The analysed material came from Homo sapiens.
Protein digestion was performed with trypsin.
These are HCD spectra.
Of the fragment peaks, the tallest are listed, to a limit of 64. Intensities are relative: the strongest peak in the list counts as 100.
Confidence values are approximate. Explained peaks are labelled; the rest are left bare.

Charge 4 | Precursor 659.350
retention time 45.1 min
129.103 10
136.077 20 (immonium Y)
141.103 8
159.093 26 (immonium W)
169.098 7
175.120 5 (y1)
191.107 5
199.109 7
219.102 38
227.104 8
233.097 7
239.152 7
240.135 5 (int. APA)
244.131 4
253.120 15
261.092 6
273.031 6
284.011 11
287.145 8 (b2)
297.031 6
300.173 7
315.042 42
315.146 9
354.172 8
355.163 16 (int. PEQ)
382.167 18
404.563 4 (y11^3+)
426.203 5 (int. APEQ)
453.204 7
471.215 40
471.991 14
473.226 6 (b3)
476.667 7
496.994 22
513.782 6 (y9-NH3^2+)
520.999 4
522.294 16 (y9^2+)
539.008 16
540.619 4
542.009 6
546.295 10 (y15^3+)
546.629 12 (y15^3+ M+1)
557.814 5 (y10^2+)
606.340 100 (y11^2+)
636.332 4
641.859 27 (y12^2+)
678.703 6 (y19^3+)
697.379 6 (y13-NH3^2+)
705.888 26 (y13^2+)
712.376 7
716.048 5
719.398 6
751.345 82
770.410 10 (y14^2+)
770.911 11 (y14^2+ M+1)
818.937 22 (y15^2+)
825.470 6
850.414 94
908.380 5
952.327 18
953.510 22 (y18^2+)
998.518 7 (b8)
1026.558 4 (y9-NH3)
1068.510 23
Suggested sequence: (ac)-MLWQKPTAPEQAPAPARPYQGVR
Confidence in the match: 99%
Calculated mass: 2633.3537 Da | Share of listed intensity explained: 39% | Measured neutral mass: 2633.371 Da